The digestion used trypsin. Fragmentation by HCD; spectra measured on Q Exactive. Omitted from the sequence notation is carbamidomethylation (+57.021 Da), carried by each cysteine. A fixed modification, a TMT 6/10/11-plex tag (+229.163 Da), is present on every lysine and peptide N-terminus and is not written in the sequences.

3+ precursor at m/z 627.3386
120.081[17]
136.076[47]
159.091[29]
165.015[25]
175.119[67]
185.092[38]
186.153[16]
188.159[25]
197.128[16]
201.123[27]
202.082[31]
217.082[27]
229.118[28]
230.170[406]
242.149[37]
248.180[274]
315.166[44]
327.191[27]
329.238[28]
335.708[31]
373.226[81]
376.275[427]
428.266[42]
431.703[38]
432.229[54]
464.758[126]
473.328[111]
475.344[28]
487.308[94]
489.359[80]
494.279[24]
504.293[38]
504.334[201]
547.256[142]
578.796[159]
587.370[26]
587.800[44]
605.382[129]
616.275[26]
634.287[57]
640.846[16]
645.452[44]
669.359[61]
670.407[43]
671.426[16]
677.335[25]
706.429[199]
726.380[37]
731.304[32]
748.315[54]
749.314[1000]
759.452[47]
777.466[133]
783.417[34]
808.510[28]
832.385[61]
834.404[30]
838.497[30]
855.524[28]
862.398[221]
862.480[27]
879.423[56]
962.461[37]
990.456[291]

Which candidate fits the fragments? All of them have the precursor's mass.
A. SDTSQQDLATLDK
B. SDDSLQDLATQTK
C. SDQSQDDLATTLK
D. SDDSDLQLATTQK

D, sequence SDDSDLQLATTQK.

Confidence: confident
Ions assigned: 749.31 b5 | 376.28 y1 | 230.17 whole tag | 990.46 b7 | 862.40 b6 | 504.33 y2 | 706.43 y4 | 547.26 b3 | 777.47 y5 | 605.38 y3 | 487.31 y2-NH3 | 634.29 b4 | 432.23 b2 | 759.45 y5-H2O | 242.15 internal LQ | 962.46 a7 | 731.30 b5-H2O | 834.40 a6 | 229.12 internal DL | 201.12 internal DL-CO | 616.28 b4-H2O | 587.37 y3-H2O